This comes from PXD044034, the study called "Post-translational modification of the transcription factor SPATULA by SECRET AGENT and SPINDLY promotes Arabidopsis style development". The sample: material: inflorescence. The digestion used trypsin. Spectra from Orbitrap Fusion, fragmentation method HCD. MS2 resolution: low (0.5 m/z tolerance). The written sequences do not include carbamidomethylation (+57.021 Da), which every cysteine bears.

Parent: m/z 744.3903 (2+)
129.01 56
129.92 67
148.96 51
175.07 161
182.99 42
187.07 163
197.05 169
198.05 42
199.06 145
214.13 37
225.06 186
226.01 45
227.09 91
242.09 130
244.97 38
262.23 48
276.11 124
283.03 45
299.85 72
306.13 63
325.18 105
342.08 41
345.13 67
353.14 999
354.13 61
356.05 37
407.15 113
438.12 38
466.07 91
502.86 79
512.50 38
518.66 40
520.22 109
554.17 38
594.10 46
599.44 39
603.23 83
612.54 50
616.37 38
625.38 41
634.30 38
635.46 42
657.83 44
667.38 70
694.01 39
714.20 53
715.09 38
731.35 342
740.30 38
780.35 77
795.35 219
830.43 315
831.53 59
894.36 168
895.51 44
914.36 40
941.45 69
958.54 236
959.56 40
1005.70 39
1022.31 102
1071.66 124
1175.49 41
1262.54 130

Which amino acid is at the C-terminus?
Arginine (R).

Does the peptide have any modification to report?
Yes, the peptide carries cyclisation to pyroglutamate on the N-terminus and oxidation on M8.

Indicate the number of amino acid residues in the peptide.
Residues: 12.

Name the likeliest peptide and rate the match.
1. [-17.0265]-QLQLQVQM[+15.9949]LTMR [99%]

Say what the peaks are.
175.07,y1
306.13,y2
407.15,y3
520.22,y4
667.38,y5
795.35,y6
894.36,y7
1022.31,y8
225.06,b2
353.14,b3
466.07,b4
197.05,a2
325.18,a3
438.12,a4
354.13,b3 13C
895.51,y7 13C

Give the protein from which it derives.
Transcription factor SPATULA (SPT, Q9FUA4), residues 245 to 256; number of other genes with the same peptide: 3.